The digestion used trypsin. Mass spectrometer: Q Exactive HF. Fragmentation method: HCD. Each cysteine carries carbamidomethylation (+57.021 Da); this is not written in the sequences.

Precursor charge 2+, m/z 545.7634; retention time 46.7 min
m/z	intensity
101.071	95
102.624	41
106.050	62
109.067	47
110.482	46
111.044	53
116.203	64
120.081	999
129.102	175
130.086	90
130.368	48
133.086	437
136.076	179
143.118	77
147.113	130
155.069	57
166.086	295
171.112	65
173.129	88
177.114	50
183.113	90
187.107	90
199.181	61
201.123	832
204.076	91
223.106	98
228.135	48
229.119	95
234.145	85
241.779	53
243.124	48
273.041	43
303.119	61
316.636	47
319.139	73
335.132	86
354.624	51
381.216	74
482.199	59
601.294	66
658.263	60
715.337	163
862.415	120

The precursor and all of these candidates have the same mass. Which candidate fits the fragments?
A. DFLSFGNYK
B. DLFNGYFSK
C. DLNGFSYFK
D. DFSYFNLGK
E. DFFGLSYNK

Selected: B, DLFNGYFSK. How many b and y ions match? 2 for A, 7 for B, 3 for C, 1 for D and 1 for E.

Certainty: 0.99
Peak identities:
120.081,immonium F
201.123,a2
136.076,immonium Y
129.102,y1-H2O
715.337,y6
147.113,y1
862.415,y7
229.119,b2
130.086,y1-NH3
234.145,y2
381.216,y3
319.139,int(FNG)
601.294,y5